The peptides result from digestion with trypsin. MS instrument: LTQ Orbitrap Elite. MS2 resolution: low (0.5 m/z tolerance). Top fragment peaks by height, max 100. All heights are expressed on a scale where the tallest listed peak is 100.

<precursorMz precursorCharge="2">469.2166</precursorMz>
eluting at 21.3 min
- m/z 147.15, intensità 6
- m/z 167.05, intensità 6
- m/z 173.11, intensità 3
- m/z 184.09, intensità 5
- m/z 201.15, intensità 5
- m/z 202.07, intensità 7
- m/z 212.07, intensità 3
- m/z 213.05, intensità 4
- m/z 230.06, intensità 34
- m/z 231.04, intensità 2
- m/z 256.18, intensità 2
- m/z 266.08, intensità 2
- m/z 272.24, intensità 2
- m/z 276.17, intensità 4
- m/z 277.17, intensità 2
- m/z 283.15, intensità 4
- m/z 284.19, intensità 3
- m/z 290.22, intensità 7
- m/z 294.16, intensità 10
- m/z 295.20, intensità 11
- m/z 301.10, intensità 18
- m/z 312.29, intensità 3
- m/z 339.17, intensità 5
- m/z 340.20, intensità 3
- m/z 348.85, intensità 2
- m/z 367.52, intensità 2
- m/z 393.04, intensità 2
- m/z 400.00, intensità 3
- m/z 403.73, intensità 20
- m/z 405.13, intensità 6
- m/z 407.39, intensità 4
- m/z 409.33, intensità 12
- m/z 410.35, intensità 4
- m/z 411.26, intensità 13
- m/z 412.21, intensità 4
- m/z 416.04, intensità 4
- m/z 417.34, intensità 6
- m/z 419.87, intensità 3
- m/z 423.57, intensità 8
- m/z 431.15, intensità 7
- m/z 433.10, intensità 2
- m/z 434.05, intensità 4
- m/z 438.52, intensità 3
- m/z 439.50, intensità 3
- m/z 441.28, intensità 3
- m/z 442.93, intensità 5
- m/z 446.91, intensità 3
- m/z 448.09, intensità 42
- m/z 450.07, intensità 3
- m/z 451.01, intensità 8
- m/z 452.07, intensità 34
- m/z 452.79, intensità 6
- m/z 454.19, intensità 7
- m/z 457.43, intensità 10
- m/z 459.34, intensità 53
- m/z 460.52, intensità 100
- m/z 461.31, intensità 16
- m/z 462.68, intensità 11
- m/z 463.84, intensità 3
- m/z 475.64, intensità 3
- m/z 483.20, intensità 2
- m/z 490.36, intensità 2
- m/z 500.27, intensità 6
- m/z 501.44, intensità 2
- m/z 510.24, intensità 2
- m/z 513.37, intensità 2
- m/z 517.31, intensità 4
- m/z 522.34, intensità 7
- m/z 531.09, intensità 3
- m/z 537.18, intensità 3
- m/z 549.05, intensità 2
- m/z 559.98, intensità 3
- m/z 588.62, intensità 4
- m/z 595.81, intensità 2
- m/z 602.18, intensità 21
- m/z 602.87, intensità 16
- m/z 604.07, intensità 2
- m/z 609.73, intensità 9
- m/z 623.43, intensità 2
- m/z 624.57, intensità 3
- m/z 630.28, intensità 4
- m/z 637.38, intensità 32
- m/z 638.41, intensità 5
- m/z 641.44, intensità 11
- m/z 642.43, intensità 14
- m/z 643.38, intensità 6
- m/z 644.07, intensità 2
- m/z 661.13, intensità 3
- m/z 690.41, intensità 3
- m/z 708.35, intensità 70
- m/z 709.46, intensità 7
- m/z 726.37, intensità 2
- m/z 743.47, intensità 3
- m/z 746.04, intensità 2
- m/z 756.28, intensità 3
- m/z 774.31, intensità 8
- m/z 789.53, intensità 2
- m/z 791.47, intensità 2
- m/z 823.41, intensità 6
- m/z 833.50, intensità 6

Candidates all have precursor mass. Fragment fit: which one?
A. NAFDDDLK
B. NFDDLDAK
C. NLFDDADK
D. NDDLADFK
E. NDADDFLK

Choice E (NDADDFLK). Matched b and y ions per candidate: 6 for A, 4 for B, 6 for C, 9 for D and 12 for E.

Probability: 0.98
Peak assignments: {"147.15": "y1", "202.07": "a2", "212.07": "b2-H2O", "213.05": "b2-NH3", "230.06": "b2", "283.15": "b3-H2O", "301.10": "b3", "407.39": "y3", "416.04": "b4", "460.52": "prec-H2O++", "522.34": "y4", "531.09": "b5", "637.38": "y5", "638.41": "y5 M+1", "708.35": "y6", "709.46": "y6 M+1", "774.31": "b7-NH3", "823.41": "y7"}